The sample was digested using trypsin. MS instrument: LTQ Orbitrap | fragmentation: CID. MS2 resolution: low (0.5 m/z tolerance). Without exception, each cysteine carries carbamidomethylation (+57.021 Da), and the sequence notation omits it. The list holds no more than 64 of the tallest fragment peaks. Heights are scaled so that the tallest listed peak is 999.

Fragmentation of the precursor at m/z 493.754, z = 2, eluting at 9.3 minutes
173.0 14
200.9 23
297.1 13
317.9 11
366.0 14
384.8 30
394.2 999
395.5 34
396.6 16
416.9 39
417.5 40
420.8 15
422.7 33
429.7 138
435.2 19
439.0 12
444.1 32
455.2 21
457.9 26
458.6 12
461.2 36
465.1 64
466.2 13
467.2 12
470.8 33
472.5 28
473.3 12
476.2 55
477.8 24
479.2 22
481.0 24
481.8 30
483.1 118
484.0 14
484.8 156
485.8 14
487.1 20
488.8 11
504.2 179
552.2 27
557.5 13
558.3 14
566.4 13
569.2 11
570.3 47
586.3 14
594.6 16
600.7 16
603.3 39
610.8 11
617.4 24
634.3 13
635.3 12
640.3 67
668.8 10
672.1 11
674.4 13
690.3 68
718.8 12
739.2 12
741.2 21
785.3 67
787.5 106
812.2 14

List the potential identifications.
- AGAPSVSGNAR - almost certain, 99%

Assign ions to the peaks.
mz,ion
504.2,y5
603.3,y6
690.3,y7
787.5,y8
394.2,y8²⁺
429.7,y9²⁺
483.1,b6
570.3,b7
741.2,b9
487.1,y5-NH3
552.2,b7-H2O
455.2,a6
484.8,precursor-H2O²⁺
484.0,b6 M+1

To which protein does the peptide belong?
Enterotoxin (Amuc_0216, B2UMB0), residues 179 to 189.

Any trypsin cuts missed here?
It has none.

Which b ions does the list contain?
b6, b7 and b9.